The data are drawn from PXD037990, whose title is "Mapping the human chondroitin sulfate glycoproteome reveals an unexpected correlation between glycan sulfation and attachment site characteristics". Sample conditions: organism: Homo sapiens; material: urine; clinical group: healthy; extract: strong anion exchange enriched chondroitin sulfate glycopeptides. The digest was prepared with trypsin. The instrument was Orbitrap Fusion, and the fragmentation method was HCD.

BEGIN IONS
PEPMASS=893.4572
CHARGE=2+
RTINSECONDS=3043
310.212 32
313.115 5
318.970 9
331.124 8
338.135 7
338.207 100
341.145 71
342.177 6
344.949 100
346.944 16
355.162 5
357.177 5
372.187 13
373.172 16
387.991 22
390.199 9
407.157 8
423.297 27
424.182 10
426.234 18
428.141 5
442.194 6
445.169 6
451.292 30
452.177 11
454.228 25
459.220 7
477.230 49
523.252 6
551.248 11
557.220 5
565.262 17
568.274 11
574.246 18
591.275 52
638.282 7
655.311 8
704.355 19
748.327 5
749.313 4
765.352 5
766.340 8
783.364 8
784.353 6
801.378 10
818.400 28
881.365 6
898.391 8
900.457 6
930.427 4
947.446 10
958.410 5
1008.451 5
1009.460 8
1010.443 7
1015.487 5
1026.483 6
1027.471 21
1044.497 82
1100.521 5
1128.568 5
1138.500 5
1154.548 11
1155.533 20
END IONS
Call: [-17.0265]-QIIIYQPENLNSQDK
Probability correct: 0.99
Not ruled out: none
Modified residues: cyclisation to pyroglutamate on the N-terminus | Calculated monoisotopic mass: 1784.8945 Da | Precursor mass error: +3.0 ppm | Explained intensity: 65% | Bond coverage: 9 of 14 | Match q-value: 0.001 | Order taken from the database: Q1-I3, Y5-Q6, Q13-K15
Peak annotations: y_3 (390.199), y_4 (477.230), y_5 (591.275), y_6 (704.355), y_7 (818.400), y_8 (947.446), y_9 (1044.497), b_3 (338.207), b_4 (451.292), y_3-H2O (372.187), y_3-NH3 (373.172), y_4-H2O (459.220), y_5-NH3 (574.246), y_7-NH3 (801.378), y_9-H2O (1026.483), y_9-NH3 (1027.471), y_10-H2O (1154.548), y_10-NH3 (1155.533), a_3 (310.212), a_4 (423.297), SQD-H2O internal (313.115), SQD internal (331.124), PEN internal (341.145), NLN internal (342.177), QPE internal (355.162), ENL internal (357.177), NSQD internal (445.169), PENL internal (454.228), PENLN internal (568.274)